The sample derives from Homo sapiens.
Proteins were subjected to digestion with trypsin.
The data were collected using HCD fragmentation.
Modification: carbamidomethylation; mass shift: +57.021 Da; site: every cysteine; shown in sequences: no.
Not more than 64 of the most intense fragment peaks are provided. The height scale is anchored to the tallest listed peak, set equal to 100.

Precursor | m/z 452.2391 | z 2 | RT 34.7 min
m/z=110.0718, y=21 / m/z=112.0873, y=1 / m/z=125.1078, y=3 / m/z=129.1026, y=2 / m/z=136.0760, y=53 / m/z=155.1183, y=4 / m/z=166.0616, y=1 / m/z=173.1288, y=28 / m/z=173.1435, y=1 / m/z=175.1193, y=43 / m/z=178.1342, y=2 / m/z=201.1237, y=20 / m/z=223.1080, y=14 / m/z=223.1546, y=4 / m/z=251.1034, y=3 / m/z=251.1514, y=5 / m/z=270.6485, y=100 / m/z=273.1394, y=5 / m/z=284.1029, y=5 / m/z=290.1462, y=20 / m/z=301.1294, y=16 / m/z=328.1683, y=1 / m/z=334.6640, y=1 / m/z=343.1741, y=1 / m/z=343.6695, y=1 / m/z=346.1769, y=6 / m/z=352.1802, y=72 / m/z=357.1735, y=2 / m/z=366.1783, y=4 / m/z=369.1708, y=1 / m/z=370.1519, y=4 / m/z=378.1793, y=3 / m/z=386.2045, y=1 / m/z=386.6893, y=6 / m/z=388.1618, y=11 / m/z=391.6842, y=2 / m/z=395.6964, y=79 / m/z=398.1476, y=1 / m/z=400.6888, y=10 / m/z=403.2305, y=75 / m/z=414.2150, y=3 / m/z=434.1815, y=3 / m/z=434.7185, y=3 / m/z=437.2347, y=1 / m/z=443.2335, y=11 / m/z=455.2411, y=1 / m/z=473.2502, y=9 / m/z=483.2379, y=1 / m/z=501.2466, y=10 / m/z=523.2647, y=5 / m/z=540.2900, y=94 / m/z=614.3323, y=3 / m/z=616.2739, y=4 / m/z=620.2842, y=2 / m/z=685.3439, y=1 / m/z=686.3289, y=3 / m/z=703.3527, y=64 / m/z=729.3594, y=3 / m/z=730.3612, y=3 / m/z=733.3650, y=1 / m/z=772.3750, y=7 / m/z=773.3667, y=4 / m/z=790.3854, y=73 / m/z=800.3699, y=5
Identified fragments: y1 +R at 175.1193, y2 +D at 290.1462, y3 +I at 403.2305, y4 +H at 540.2900, y4^2 at 270.6485, y5 +Y at 703.3527, y5^2 at 352.1802, y6 +S at 790.3854, y6^2 at 395.6964, b2 +LS at 201.1237, b4 +YH at 501.2466, b5 +I at 614.3323, b6 +D at 729.3594, y3-NH3 at 386.2045, y4-NH3 at 523.2647, y5-H2O at 685.3439, y5-NH3 at 686.3289, y5-H2O^2 at 343.1741, y5-NH3^2 at 343.6695, y6-H2O at 772.3750, y6-NH3 at 773.3667, y6-H2O^2 at 386.6893, b3-H2O at 346.1769, b4-H2O at 483.2379, a2 at 173.1288, a4 at 473.2502, prec-H2O^2 at 443.2335, internal-SY-CO at 223.1080, internal-HI-CO at 223.1546, internal-SY at 251.1034, internal-HI at 251.1514, internal-YH at 301.1294, internal-HID at 366.1783, internal-SYH-H2O at 370.1519, internal-SYH at 388.1618, internal-YHI at 414.2150, immonium H at 110.0718, immonium R-NH3 at 112.0873, immonium Y at 136.0760
Best candidate: LSYHIDR (99%)
Modified residues: none; Formula: C40H62N12O12; Mass error: +2.9 ppm; Bond coverage: 6 of 6; Source protein: Polycomb protein SCMH1 (SCMH1, Q96GD3); Protein positions: 648-654; Taxon: Homo sapiens; Order not fixed by the main ion series: none